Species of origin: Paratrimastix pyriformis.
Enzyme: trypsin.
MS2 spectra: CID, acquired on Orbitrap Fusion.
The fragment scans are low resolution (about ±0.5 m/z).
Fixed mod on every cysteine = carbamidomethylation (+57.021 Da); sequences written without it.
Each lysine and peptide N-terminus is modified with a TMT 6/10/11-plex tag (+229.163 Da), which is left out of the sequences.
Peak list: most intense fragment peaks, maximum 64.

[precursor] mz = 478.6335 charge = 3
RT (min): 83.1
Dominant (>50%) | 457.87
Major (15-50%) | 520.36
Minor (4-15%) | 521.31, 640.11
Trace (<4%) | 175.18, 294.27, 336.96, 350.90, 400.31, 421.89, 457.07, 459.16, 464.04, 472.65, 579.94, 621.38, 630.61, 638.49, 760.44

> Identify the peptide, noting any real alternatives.
KIVDPFTR, 99%

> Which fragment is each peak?
457.87 [b4^2], 520.36 [y4], 521.31 [y4 isotope], 579.94 [b6^2], 630.61 [b7^2]

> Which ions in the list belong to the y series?
y4.

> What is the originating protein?
Small ribosomal subunit protein eS1 (PAPYR_7899, A0ABQ9YMN6), residues 20 to 27.

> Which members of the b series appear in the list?
b4, b6 and b7.